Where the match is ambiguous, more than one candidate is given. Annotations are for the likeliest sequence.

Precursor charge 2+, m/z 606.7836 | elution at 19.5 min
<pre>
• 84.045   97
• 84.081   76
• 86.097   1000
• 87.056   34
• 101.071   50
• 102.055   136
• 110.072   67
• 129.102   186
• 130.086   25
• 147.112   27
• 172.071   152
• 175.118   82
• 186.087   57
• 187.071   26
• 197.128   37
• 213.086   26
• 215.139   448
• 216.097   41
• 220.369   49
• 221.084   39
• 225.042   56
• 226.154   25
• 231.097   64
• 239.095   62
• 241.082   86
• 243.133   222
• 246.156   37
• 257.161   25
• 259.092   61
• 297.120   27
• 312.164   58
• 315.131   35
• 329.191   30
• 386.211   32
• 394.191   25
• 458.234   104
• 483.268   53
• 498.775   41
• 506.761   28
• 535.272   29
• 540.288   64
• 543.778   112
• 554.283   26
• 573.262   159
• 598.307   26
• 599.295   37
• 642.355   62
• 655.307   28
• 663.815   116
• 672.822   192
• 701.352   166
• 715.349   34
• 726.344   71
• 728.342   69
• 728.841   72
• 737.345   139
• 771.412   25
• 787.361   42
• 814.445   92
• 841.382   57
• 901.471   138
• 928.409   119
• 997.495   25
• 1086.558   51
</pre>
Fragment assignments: 175.118 y1, 386.211 y4, 483.268 y5, 540.288 y6, 726.344 y8, 841.382 y9, 928.409 y10, 172.071 b2, 87.056 a1, 257.161 a3, 84.045 E-H2O immonium, 86.097 L/I immonium, 102.055 E immonium
Leading candidate: (cam)-GGLSDGEGPPGGR
Est. probability: 70%
Alternative assignments: -
Measured neutral mass: 1211.553 Da

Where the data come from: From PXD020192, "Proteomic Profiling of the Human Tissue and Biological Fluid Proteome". The sample was obtained from Homo sapiens. Recorded for this sample: material: frontal cortex; clinical group: normal. The digestion used trypsin. Note that the data were acquired on Q Exactive HF with HCD fragmentation.